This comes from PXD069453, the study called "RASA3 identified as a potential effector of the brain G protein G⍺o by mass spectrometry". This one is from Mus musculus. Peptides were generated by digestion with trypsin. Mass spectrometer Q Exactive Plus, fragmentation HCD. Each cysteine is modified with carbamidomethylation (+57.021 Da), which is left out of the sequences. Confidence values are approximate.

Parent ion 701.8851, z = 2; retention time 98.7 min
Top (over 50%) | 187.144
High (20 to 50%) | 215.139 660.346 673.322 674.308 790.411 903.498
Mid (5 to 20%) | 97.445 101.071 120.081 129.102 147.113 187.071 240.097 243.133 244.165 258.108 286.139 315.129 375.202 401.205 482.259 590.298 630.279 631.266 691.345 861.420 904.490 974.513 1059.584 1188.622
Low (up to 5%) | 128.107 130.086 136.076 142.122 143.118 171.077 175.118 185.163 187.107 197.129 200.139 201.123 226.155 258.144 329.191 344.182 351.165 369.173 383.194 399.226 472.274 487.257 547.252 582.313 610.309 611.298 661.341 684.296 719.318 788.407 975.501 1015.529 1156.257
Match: TIEGVIVTSQMPK, probability 0.99
PTMs: none; Elemental formula: C61H107N15O20S; Monoisotopic mass: 1401.7538 Da; Mass error: +1.4 ppm; Explained intensity: 70%; Bond coverage: 10 of 12; Protein: AP-3 complex subunit mu-2 (Ap3m2, Q8R2R9); Taxon: Mus musculus; Measured neutral mass: 1401.756 Da
Explained peaks:
101.071: immonium Q
129.102: y1-H2O
130.086: y1-NH3
147.113: y1
187.071: internal EG
187.144: a2
197.129: b2-H2O
201.123: internal VT
215.139: b2
226.155: y2-H2O
243.133: internal IE
244.165: y2
286.139: internal EGV
344.182: b3
375.202: y3
383.194: b4-H2O
399.226: internal IEGV
401.205: b4
482.259: b5-H2O
590.298: y5
673.322: y6-H2O
674.308: y6-NH3
691.345: y6
790.411: y7
903.498: y8
1059.584: y10
1188.622: y11